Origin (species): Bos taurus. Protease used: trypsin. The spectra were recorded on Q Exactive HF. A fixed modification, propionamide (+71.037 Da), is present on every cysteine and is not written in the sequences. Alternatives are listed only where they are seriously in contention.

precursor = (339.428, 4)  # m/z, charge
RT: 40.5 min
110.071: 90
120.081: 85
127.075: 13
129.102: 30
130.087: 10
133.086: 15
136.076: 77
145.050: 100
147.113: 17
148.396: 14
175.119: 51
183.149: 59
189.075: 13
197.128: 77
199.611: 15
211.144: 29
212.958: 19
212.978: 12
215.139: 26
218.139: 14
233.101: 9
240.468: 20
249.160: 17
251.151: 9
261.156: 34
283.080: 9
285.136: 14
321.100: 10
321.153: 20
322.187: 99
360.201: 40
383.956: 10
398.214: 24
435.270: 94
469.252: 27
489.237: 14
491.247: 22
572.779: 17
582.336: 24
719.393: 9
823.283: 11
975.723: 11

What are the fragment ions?
147.113 = y1+, 261.156 = y3+, 398.214 = y4+, 199.611 = y4++, 469.252 = y5+, 582.336 = y6+, 719.393 = y7+, 360.201 = y7++, 240.468 = y7+++, 491.247 = y9++, 572.779 = y10++, 211.144 = b2+, 489.237 = b4+, 129.102 = y1-H2O+, 130.087 = y1-NH3+, 183.149 = a2+, 251.151 = HL internal, 285.136 = FH internal, 322.187 = HLA internal, 110.071 = imm H, 120.081 = imm F, 136.076 = imm Y

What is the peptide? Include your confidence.
#1 PLYDFHLAHGGK, 0.99

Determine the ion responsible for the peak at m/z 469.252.
The peak at m/z 469.252 comes from y5+, that is, the last 5 residues (AHGGK), charge 1+.

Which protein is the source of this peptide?
Aminomethyltransferase, mitochondrial (AMT, P25285), residues 31 to 42.

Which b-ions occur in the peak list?
b2 and b4.